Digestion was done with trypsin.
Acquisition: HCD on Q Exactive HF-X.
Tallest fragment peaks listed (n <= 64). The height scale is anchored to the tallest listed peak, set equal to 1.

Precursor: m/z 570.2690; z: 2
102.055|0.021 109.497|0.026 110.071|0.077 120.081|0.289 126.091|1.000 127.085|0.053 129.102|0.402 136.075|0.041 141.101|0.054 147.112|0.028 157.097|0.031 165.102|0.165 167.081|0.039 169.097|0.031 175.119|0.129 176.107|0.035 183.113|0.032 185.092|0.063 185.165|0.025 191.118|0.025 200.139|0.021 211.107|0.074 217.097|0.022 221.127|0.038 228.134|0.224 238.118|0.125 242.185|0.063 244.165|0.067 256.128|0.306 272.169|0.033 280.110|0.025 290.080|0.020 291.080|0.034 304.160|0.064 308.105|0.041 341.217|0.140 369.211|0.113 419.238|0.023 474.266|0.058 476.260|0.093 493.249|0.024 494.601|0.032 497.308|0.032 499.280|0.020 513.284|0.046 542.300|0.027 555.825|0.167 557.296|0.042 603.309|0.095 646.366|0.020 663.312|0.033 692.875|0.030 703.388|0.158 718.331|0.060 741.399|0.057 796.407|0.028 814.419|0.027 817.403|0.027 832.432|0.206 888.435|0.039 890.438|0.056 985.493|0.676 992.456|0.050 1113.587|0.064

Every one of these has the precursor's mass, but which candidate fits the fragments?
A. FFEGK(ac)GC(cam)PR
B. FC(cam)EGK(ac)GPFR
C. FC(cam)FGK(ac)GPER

FC(cam)EGK(ac)GPFR (B). Count the b and y ions that match: 3 for A, 8 for B and 5 for C.

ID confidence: firm, 99%
Annotated peaks:
ion	m/z
Imm-E	102.055
Imm-F	120.081
Imm-K(ac)-NH3	126.091
y1	175.119
a2	280.110
b2	308.105
y3	419.238
y4	476.260
y5	646.366
y6	703.388
y7-H2O	814.419
y7	832.432
y8	992.456